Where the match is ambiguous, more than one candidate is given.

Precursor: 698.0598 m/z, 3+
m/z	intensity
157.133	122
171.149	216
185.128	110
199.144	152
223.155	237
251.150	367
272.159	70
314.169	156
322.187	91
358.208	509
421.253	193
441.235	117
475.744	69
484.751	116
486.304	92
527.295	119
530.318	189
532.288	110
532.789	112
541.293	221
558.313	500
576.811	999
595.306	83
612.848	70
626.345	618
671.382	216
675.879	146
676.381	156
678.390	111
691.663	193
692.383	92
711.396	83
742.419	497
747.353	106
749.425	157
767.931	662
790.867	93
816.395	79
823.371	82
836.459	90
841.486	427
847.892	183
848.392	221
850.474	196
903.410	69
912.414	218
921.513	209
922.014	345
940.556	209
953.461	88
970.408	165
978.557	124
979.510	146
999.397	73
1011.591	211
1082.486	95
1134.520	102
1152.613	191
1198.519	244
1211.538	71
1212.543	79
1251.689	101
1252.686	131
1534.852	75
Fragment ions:
576.811: b11++
767.931: y15++
626.345: b12++
358.208: y3
558.313: b5
742.419: y7
841.486: y8
251.150: b2
922.014: y18++ iso1
223.155: a2
541.293: b10++
171.149: int VV-CO
671.382: y6
1011.591: y10
940.556: y9
921.513: y18++
421.253: b4
1152.613: b11
530.318: a5
676.381: b13++ iso1
199.144: int VV
675.879: b13++
1252.686: b12 iso1
157.133: int LA-CO
441.235: b8++
484.751: b9++
532.789: b10-H2O++ iso1
532.288: b10-H2O++
185.128: int LA
1251.689: b12
486.304: y4
692.383: precursor-NH3+++
322.187: b3
836.459: y16++
595.306: int PPESLA
711.396: b14++
1534.852: y15
272.159: int SLA
475.744: b9-H2O++
Putative peptide: HLAVHPPESLAVVANAKPNK (firm)
PTMs: none
Chemical formula: C94H154N28O26
Calculated mass: 2091.1589 Da
Error: -0.6 ppm
Bonds covered: 13 of 19
Protein's organism: Homo sapiens
Order taken from the database: H1-L2, P6-E8, N15-A16, P18-K20

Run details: Sample organism: Homo sapiens. Sample conditions: strain: A549; material: cells; treatment: TNF-alpha; extract: FLAG-TNF receptor complex pull-down, in-gel digestion; method: SILAC labelling; fraction: 2. Peptides were produced with trypsin as the protease. Fragment ions were generated by HCD.